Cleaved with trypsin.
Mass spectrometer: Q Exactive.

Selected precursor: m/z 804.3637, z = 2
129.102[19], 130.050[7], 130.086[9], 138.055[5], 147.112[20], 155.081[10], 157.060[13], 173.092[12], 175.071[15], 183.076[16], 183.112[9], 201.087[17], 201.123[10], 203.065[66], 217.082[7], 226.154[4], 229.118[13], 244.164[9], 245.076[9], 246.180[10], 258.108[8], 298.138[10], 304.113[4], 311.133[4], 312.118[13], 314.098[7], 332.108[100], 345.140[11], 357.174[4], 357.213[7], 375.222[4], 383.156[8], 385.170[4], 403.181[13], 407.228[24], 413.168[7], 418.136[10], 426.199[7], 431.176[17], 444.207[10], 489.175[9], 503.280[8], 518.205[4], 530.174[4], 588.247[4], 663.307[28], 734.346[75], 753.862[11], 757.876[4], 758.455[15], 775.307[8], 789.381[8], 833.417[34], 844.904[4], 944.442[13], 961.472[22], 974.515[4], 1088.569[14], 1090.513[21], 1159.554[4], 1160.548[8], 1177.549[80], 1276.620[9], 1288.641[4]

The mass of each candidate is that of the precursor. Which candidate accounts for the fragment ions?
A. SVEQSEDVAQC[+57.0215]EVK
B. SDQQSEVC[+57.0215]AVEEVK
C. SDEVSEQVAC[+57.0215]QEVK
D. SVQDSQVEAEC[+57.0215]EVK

Answer: C
The counts of b and y ions that match are 8 for A, 4 for B, 16 for C and 4 for D.

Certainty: confident
Ion assignments:
- y1 +K, 147.112
- y2 +V, 246.180
- y3 +E, 375.222
- y4 +Q, 503.280
- y5 +C[+57.0215], 663.307
- y6 +A, 734.346
- y7 +V, 833.417
- y8 +Q, 961.472
- y9 +E, 1090.513
- y10 +S, 1177.549
- y11 +V, 1276.620
- b2 +SD, 203.065
- b3 +E, 332.108
- b4 +V, 431.176
- b5 +S, 518.205
- b7 +EQ, 775.307
- y1-H2O, 129.102
- y1-NH3, 130.086
- y3-H2O, 357.213
- y8-NH3, 944.442
- b3-H2O, 314.098
- b4-H2O, 413.168
- a2, 175.071
- a3, 304.113
- a4, 403.181
- int EV-CO, 201.123
- int SE, 217.082
- int EV, 229.118
- int DE, 245.076
- int EQ, 258.108
- int SEQ, 345.140
- int EQV, 357.174
- int C[+57.0215]QE, 418.136
- int VSEQ, 444.207
- int AC[+57.0215]QE, 489.175